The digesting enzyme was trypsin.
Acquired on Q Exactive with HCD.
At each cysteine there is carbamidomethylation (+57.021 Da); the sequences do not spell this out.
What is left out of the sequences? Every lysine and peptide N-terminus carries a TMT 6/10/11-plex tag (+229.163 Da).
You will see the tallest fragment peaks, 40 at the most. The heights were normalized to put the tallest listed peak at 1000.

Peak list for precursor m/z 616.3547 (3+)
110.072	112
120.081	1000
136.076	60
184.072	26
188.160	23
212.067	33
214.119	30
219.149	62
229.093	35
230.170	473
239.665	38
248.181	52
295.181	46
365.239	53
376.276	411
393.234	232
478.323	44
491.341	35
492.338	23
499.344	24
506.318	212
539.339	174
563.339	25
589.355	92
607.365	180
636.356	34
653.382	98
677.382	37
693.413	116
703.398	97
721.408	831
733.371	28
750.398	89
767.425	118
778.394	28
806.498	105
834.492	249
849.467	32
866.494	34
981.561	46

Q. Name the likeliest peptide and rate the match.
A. YITNIFVNNYK
Match confidence: high, 99%

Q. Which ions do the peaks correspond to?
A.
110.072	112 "?"
120.081	1000 "imm(F)"
136.076	60 "imm(Y)"
184.072	26 "?"
188.160	23 "?"
212.067	33 "?"
214.119	30 "int VN"
219.149	62 "?"
229.093	35 "int NN"
230.170	473 "cleaved tag"
239.665	38 "?"
248.181	52 "?"
295.181	46 "?"
365.239	53 "a1+"
376.276	411 "y1+"
393.234	232 "b1+"
478.323	44 "a2+"
491.341	35 "?"
492.338	23 "?"
499.344	24 "?"
506.318	212 "b2+"
539.339	174 "y2+"
563.339	25 "?"
589.355	92 "b3-H2O+"
607.365	180 "b3+"
636.356	34 "y3-NH3+"
653.382	98 "y3+"
677.382	37 "?"
693.413	116 "a4+"
703.398	97 "b4-H2O+"
721.408	831 "b4+"
733.371	28 "?"
750.398	89 "y4-NH3+"
767.425	118 "y4+"
778.394	28 "?"
806.498	105 "a5+"
834.492	249 "b5+"
849.467	32 "y5-NH3+"
866.494	34 "y5+"
981.561	46 "b6+"

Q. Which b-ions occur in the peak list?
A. b1, b2, b3, b4, b5 and b6.

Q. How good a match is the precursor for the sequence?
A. With a calculated m/z of 616.3538, the error comes to +1.5 ppm.

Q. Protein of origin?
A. CG4 (cg4, O15797), residues 242 to 252.

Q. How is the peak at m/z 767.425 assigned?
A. Ion: y4+. m/z: 767.425. Corresponds to the last 4 residues (NNYK), charge 1+.